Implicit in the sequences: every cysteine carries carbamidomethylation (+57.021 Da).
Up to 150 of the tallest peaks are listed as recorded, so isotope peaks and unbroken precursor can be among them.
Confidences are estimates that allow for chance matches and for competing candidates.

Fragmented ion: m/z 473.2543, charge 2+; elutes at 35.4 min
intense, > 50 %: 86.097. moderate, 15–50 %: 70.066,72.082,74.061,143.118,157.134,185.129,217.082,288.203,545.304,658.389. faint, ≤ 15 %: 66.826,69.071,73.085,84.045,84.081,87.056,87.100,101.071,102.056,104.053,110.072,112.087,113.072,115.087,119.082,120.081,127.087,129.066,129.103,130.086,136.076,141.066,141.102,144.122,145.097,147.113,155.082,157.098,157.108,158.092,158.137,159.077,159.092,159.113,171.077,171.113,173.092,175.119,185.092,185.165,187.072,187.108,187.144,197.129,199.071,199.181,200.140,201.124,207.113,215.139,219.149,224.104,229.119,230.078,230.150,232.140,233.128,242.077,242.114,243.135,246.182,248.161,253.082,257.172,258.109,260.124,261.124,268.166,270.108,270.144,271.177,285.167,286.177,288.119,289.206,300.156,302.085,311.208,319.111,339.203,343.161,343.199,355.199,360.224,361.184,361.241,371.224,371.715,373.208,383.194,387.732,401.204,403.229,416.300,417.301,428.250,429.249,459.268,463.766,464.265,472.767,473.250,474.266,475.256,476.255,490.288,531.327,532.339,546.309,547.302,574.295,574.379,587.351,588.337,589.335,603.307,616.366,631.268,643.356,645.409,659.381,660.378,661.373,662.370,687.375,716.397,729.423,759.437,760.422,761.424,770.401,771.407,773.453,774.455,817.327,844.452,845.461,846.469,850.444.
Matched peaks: 175.119 is y1, 288.203 is y2, 403.229 is y3, 545.304 is y5, 658.389 is y6, 729.423 is y7, 844.452 is y8, 217.082 is b2, 288.119 is b3, 401.204 is b4, 157.108 is y1-H2O, 158.092 is y1-NH3, 271.177 is y2-NH3, 199.071 is b2-H2O, 270.108 is b3-H2O, 383.194 is b4-H2O, 74.061 is a1, 260.124 is a3, 373.208 is a4, 258.109 is internal AAD, 300.156 is internal N(+0.98)AL, 86.097 is imm. L/I, 112.087 is imm. R-NH3, 87.100 is imm. L/I+i, 289.206 is y2+i, 546.309 is y5+i, 845.461 is y8+i
Assignment: TN(+0.98)ALAADLR
Match probability: 0.95
Also possible: SEALEQLR, 0.05
The evidence is split between these peptides.
Modifications: deamidation on N2; Theoretical neutral mass: 944.4927 Da; Mass error: +1.4 ppm; Bonds covered: 7 of 8; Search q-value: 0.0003; Species: Myxococcus xanthus; Residues the ladder does not order: none

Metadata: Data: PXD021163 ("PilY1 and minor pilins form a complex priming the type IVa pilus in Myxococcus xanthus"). Sample: Myxococcus xanthus DK 1622. Recorded for this sample: strain: DK1622 derivative. Digested with trypsin. Source instrument: Q Exactive.